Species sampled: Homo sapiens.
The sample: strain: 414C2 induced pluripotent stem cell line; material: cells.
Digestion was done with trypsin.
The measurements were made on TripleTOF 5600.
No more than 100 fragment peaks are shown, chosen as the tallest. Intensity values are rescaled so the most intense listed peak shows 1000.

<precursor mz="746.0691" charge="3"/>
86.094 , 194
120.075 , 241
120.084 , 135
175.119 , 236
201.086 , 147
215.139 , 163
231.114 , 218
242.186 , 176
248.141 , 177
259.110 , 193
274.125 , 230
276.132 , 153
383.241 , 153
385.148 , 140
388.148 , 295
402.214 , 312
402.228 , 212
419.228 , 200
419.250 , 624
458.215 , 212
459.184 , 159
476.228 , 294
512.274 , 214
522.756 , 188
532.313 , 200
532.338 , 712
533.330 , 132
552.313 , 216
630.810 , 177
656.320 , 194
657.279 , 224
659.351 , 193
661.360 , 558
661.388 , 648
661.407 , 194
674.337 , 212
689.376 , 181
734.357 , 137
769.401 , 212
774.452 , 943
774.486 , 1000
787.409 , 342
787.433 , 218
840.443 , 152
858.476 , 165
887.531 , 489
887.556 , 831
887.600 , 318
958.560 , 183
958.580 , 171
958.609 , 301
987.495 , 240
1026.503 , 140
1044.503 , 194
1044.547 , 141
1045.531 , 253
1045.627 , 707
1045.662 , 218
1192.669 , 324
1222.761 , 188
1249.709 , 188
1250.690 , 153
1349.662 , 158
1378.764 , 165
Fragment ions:
ion	m/z
y1	175.119
y5	661.360
y6	774.452
y7	887.531
y8	958.580
y10	1192.669
y11	1249.709
b2	276.132
b7	787.409
b9	987.495
b10	1044.503
b13	1349.662
y3-NH3	402.214
y19-H2O++	1045.531
b2-NH3	259.110
b3-NH3	388.148
b4-NH3	459.184
b6-NH3	657.279
b7-H2O	769.401
b10-H2O	1026.503
a2	248.141
internal-FSAI	419.228
internal-PTLAE	512.274
L/I immonium	86.094
Match: QFEAPTLAEGFSAILEIPFR - 90%
Modifications: none | Calculated monoisotopic mass: 2235.1576 Da | Error: +12.5 ppm | Explained intensity: 37% | Cleavages seen: 9 of 19 | From protein: Bifunctional polynucleotide phosphatase/kinase (PNKP, Q96T60) | Location: 485-504